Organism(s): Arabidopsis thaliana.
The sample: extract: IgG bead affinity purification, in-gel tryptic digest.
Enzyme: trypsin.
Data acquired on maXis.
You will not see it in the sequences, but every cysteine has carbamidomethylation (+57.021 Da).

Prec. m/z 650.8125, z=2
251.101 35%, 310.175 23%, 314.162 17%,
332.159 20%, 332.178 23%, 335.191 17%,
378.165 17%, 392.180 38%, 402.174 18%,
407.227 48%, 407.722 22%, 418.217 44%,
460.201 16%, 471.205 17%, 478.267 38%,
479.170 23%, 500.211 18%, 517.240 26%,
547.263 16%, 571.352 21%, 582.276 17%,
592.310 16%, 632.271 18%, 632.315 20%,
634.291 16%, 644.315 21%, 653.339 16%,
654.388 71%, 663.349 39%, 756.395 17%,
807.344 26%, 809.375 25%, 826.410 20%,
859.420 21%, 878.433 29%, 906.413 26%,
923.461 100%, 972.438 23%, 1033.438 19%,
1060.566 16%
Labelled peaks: y2 +YK (310.18), y3 +P (407.23), y4 +A (478.27), y5 +N (592.31), y6 +A (663.35), y6(2+) (332.18), y7 +Y (826.41), y8 +P (923.46), b3 +DYV (378.17), y7-NH3 (809.38), a2 (251.10), internal PYA (332.16), internal PYANA (517.24)
Proposed peptide: DYVPYANAPYK - very high
Modifications: none; Molecular formula: C62H85N13O18; Precursor mass error: -2.4 ppm; Matched intensity: 41%; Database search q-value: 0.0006; Source protein: Probable methyltransferase PMT2 (At1g26850, B9DFI7); Organism: Arabidopsis thaliana; Observed mass: 1299.610 Da; Order not shown by the fragments: D1-V3, Y10-K11